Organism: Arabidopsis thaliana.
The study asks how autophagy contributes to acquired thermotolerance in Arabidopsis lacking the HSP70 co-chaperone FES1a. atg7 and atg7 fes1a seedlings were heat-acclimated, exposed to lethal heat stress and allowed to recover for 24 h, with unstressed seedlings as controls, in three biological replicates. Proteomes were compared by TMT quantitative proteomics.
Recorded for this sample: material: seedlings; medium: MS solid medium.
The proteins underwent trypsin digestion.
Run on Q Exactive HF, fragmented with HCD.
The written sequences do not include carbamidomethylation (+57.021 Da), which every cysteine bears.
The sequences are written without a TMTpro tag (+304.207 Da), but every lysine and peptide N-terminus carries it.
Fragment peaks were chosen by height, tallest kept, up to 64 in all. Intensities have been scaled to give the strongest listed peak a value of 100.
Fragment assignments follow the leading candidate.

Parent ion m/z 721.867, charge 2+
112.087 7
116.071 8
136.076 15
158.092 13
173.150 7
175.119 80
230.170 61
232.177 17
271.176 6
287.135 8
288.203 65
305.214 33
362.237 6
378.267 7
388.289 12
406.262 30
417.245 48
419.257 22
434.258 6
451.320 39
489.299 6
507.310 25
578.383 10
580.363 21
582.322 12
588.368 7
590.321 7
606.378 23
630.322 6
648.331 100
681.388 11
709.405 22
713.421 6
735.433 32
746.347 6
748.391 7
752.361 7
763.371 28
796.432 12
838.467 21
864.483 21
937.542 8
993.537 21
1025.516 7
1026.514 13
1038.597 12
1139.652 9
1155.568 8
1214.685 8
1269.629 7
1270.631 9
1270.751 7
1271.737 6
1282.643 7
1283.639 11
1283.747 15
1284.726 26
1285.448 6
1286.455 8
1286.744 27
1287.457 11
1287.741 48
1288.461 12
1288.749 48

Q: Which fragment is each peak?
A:
ion	m/z
y1 +R	175.119
y2 +I	288.203
y3 +E	417.245
y6 +GYD	752.361
b1 +N	419.257
b3 +GN	590.321
b5 +TG	748.391
y1-17	158.092
y2-17	271.176
Imm-R-17	112.087
Imm-Y	136.076
cleaved tag	305.214

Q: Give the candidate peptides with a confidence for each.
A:
1) NGNTGYDEIR (confidence 99%)

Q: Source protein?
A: Transketolase-1, chloroplastic (TKL-1, Q8RWV0), residues 295 to 304 (other genes whose proteins hold it: 1).

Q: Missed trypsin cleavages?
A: No site was missed.

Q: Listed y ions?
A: y1, y2, y3 and y6.